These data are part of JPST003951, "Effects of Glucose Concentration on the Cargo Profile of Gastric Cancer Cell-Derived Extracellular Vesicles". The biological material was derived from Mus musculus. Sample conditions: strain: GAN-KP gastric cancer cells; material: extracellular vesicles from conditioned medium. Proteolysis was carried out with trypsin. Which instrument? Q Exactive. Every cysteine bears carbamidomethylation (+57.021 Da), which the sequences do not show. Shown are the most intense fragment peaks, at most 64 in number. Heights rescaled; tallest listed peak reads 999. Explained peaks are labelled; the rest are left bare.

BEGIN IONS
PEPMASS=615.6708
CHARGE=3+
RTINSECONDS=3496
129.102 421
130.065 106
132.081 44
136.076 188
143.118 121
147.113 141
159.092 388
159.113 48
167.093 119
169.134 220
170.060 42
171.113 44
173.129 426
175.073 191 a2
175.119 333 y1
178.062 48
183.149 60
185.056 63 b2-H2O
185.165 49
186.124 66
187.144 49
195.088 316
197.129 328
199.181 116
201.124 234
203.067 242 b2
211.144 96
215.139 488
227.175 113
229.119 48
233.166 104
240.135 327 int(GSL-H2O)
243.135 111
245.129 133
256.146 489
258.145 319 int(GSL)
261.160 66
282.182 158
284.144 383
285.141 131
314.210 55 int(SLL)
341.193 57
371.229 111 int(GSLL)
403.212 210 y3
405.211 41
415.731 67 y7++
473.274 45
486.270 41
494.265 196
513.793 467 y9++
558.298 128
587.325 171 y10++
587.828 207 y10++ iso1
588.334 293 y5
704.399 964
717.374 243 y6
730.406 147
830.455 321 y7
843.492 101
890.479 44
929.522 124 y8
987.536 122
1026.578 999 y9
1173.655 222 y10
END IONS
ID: DSVGSLLFPVIEGKPMR
Match probability: 99%
Runners-up: nothing close
Mods: none
Formula: C83H137N21O24S
Calculated mass: 1843.9866 Da
Precursor error: +2.1 ppm
Share of listed intensity explained: 39%
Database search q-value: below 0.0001
Observed mass: 1843.991 Da
Residues the ladder does not order: D1-S2, V3-L7, G13-K14, P15-M16